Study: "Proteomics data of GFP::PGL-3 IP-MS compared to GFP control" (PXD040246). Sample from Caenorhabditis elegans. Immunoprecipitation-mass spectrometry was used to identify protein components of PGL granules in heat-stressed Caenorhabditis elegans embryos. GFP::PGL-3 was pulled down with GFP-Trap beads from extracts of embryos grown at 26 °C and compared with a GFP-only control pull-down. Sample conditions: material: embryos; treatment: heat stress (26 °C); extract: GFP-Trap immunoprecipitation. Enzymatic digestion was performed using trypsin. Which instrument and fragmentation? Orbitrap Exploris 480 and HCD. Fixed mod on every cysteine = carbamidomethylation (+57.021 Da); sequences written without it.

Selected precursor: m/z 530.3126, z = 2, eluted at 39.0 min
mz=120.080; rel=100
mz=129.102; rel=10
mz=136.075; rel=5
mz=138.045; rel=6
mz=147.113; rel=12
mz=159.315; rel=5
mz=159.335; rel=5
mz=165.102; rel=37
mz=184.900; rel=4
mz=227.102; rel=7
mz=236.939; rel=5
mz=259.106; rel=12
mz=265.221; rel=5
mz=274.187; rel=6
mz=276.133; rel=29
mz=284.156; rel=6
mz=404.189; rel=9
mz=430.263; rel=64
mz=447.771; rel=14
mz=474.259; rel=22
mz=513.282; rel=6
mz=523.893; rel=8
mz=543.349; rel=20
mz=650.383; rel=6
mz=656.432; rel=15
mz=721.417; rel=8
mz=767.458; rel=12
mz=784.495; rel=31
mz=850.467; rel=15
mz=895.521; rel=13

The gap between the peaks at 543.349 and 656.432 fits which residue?
The match is leucine or isoleucine (L/I): gap 113.083, residue mass 113.084.

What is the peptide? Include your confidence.
  FQQILPSVK, secure

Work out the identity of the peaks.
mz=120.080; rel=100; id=imm(F)
mz=129.102; rel=10; id=y1-H2O
mz=136.075; rel=5; id=n/a
mz=138.045; rel=6; id=n/a
mz=147.113; rel=12; id=y1
mz=159.315; rel=5; id=n/a
mz=159.335; rel=5; id=n/a
mz=165.102; rel=37; id=n/a
mz=184.900; rel=4; id=n/a
mz=227.102; rel=7; id=n/a
mz=236.939; rel=5; id=n/a
mz=259.106; rel=12; id=b2-NH3
mz=265.221; rel=5; id=n/a
mz=274.187; rel=6; id=n/a
mz=276.133; rel=29; id=b2
mz=284.156; rel=6; id=n/a
mz=404.189; rel=9; id=b3
mz=430.263; rel=64; id=y4
mz=447.771; rel=14; id=y8-H2O^2
mz=474.259; rel=22; id=n/a
mz=513.282; rel=6; id=n/a
mz=523.893; rel=8; id=n/a
mz=543.349; rel=20; id=y5
mz=650.383; rel=6; id=n/a
mz=656.432; rel=15; id=y6
mz=721.417; rel=8; id=n/a
mz=767.458; rel=12; id=y7-NH3
mz=784.495; rel=31; id=y7
mz=850.467; rel=15; id=n/a
mz=895.521; rel=13; id=n/a

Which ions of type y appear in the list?
y1, y4, y5, y6 and y7.